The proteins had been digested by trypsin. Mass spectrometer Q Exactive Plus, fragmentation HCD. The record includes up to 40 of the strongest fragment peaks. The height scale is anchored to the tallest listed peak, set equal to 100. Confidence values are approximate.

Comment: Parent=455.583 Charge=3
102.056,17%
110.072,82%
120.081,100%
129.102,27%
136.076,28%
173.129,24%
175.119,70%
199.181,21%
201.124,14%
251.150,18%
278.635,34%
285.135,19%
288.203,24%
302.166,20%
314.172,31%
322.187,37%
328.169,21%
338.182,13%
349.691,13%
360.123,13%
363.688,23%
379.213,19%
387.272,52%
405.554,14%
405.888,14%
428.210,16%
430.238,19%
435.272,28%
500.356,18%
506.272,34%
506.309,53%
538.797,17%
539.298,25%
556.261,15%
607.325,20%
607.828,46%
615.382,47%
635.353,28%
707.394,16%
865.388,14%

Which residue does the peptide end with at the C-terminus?
It is arginine (R).

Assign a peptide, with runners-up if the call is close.
LSHPAPM[Oxidation]DLVLR [near certain]

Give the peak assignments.
175.119 → y1
288.203 → y2
387.272 → y3
500.356 → y4
615.382 → y5
430.238 → y7^2
201.124 → b2
338.182 → b3
506.272 → b5
302.166 → b6^2
865.388 → b8
173.129 → a2
360.123 → internal PM[Oxidation]D
110.072 → immonium H
Another precursor seems to contribute: FHRDVAEALFR (3+, m/z 454.24): b2 285.135, y2 322.187, y3 435.272, y4 506.309, b4 556.261, y5 635.353